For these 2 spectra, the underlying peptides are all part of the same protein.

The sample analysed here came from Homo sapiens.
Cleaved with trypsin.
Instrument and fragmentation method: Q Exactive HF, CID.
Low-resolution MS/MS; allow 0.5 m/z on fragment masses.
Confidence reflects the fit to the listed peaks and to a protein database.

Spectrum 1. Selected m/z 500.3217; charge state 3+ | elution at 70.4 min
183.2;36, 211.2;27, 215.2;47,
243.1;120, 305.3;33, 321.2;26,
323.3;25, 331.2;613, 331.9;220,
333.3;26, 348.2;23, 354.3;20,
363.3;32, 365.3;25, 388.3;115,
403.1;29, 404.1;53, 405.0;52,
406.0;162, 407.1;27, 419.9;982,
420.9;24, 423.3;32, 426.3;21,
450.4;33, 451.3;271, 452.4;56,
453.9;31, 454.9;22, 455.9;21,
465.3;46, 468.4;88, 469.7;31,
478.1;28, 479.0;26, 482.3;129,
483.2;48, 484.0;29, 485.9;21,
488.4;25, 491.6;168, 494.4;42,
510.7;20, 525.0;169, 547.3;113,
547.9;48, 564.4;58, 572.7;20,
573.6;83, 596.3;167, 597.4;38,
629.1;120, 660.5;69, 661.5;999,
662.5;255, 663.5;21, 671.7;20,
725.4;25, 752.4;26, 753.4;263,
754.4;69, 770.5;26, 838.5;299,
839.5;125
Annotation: 451.3: y1 +K(tmtpro), 564.4: y2 +I, 661.5: y3 +P, 331.2: y3^2, 629.1: y5^2 +YK(tmtpro), 243.1: b2 +LE, 838.5: b4 +YK(tmtpro), 419.9: b4^2, 468.4: b5^2 +P, 525.0: b6^2 +I, 215.2: a2, 547.3: y4^2 or y2-17, 452.4: y1+i, 662.5: y3+i, 839.5: b4+i
Possible sequences:
* LEYK(tmtpro)PIK(tmtpro) (confidence 99%)

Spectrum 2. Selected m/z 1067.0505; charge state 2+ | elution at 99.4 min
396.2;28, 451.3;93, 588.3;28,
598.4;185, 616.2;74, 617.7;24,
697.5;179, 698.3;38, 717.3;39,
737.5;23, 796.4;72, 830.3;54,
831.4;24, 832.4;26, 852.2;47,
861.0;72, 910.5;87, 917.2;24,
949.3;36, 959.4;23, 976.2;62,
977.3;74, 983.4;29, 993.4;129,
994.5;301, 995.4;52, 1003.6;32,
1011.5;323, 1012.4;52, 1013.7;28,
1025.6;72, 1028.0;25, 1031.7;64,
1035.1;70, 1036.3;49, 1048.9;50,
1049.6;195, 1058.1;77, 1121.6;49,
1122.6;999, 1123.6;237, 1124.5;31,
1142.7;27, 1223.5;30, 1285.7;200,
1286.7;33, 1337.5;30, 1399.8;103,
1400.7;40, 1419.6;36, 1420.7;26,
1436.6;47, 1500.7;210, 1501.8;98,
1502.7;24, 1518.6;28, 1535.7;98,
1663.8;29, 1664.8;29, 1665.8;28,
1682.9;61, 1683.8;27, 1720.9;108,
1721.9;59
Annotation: 451.3: y1 +K(tmtpro), 598.4: y2 +F, 697.5: y3 +V, 796.4: y4 +V, 910.5: y5 +N, 1025.6: y6 +D, 1122.6: y7 +P, 1285.7: y8 +Y, 1399.8: y9 +N, 1500.7: y10 +T, 1663.8: y11 +Y, 832.4: y11^2, 1720.9: y12 +G, 861.0: y12^2, 1011.5: b10, 1223.5: b12 +PD, 1337.5: b13 +N, 1436.6: b14 +V, 1535.7: b15 +V, 1682.9: b16 +F, 396.2: b5-17, 616.2: b7-17, 717.3: b8-17, 830.3: b9-18, 993.4: b10-18, 994.5: b10-17, 1419.6: b14-17, 1518.6: b15-17, 1058.1: precursor-18^2, 698.3: y3+i, 995.4: b10-17+i, 1012.4: b10+i, 1123.6: y7+i, 1286.7: y8+i, 1400.7: y9+i, 1420.7: b14-17+i, 1501.8: y10+i, 1683.8: b16+i, 1721.9: y12+i
Possible sequences:
* GANAVGYTNYPDNVVFK(tmtpro) (confidence 99%)

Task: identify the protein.
Pyruvate carboxylase, mitochondrial (PC, P11498).

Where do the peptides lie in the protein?
LEYKPIK (32-38), GANAVGYTNYPDNVVFK (645-661).

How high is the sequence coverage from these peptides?
Out of 1178 residues, 24; that is 2%.